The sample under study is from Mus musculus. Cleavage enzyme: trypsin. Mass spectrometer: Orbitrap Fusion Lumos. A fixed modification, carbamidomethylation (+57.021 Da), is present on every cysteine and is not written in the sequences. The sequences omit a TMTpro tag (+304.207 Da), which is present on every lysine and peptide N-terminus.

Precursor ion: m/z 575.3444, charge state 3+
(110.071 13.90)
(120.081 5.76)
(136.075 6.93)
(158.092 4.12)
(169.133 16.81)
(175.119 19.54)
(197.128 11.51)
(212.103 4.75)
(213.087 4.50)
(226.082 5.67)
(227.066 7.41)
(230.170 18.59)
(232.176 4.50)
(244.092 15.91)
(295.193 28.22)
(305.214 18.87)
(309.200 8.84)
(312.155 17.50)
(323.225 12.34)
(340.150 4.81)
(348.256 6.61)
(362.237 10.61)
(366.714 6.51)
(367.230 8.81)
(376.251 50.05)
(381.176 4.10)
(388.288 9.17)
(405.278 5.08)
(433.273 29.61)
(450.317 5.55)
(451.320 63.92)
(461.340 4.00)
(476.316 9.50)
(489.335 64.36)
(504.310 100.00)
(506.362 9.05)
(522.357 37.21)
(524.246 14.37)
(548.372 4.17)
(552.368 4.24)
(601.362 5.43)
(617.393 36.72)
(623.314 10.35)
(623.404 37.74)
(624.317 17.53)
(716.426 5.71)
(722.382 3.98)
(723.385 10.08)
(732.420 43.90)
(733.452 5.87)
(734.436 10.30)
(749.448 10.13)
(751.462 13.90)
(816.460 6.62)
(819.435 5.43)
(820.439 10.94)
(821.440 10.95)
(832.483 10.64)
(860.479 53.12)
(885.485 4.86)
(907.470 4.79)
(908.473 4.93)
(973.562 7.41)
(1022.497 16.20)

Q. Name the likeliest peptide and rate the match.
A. {"ALQDQIQTAK": "firm"}

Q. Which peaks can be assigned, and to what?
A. int. QD (244.092), intact tag (305.214), a1 (348.256), y4-H2O++ (367.230), b1 (376.251), y1 (451.320), a2 (461.340), b2 (489.335), y2 (522.357), b3 (617.393), y3 (623.404), b4 (732.420), y4-H2O (733.452), y4-NH3 (734.436), y4 (751.462), a5 (832.483), b5 (860.479), b6 (973.562)
Looks chimeric with: GAAPVDSPVVYADR (3+), giving y1 (175.119), b2 (433.273), b3 (504.310), y4 (524.246), b4 (601.362), y5 (623.314), y6 (722.382), y7 (819.435)